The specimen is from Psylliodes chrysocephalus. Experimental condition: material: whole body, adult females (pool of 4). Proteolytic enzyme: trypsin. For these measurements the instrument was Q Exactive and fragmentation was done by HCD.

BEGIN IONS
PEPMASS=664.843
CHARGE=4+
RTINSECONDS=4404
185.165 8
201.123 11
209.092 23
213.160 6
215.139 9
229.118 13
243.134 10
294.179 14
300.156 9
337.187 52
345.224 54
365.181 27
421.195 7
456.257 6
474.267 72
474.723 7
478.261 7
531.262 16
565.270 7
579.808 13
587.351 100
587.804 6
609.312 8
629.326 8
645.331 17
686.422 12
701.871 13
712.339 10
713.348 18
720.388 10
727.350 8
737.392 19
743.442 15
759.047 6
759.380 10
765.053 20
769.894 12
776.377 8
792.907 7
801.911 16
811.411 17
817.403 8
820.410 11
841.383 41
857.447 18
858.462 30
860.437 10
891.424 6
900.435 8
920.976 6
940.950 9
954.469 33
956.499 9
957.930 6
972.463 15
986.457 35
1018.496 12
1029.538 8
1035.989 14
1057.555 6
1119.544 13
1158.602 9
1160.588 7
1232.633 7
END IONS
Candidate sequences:
* [Gln->pyro-Glu]-QPGVIDSHLVMHQLTC[Carbamidomethyl]NGVLEGIR | 90%
* VVHDNFEIVEALMTTVHATTATQK picked at isotope +1 | 5%
Mods: cyclisation to pyroglutamate on the N-terminus and carbamidomethylation on C16; Chemical formula: C114H186N34O35S2; Calculated mass: 2655.3261 Da; Cleavages seen: 14 of 23; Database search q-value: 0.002; Precursor neutral mass: 2655.343 Da
Assignments (best match): y5 = 587.351, y4 = 474.267, y3 = 345.224, a4 = 337.187, b4 = 365.181, b2 = 209.092, b13^2+ = 713.348, b15-18^2+ = 811.411, y7 = 743.442, y5^2+ = 294.179, int. ID = 229.118, b14^2+ = 769.894, y6 = 686.422, int. ID-28 = 201.123, b15^2+ = 820.410, int. LE = 243.134, int. LT = 215.139, int. LEG = 300.156, b10 = 1029.538, b16^2+ = 900.435, int. VI-28 = 185.165, b11 = 1160.588, b5 = 478.261, b16-18^2+ = 891.424, y4-18 = 456.257, int. VI = 213.160